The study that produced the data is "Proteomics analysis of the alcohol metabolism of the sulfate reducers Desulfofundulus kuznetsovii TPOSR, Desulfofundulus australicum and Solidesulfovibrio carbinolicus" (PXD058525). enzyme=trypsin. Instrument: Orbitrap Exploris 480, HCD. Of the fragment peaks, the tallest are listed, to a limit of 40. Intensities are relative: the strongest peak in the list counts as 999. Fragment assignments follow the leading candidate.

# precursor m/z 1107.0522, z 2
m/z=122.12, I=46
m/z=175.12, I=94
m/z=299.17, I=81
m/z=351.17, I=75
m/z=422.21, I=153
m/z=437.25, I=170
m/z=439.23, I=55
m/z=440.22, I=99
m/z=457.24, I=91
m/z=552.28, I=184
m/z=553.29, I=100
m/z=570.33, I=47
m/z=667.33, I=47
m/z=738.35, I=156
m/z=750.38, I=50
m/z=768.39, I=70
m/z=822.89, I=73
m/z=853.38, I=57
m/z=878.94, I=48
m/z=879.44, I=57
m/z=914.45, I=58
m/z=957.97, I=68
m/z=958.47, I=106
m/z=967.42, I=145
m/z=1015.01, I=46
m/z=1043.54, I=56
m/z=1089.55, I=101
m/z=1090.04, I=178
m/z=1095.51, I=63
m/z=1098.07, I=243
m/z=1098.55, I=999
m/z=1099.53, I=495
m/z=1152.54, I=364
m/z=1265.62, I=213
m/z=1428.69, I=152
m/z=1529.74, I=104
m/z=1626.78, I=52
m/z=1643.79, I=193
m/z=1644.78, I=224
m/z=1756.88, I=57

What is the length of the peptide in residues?
20 residues.

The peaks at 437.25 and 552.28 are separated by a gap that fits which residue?
Peak-to-peak difference 115.03; matches aspartate (D), residue mass 115.03.

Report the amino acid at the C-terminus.
Arginine, written R.

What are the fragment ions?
[(175.12, "y1 +R"), (437.25, "y3 +YV"), (552.28, "y4 +D"), (738.35, "y6 +AD"), (853.38, "y7 +D"), (967.42, "y8 +N"), (1095.51, "y9 +K"), (1152.54, "y10 +G"), (1265.62, "y11 +L"), (1428.69, "y12 +Y"), (1529.74, "y13 +T"), (1643.79, "y14 +N"), (878.94, "y15++ +I"), (914.45, "y16++ +A"), (957.97, "y17++ +S"), (299.17, "b3 +QGL"), (457.24, "b5 +SA"), (570.33, "b6 +I"), (439.23, "b5-H2O"), (440.22, "b5-NH3"), (768.39, "b8-NH3"), (1644.78, "b16-NH3"), (822.89, "b16-NH3++"), (1098.55, "p-NH3++"), (879.44, "y15++ isotope"), (958.47, "y17++ isotope")]

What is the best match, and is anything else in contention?
* QGLSAINTYLGKNDADDYVR: firm, 99%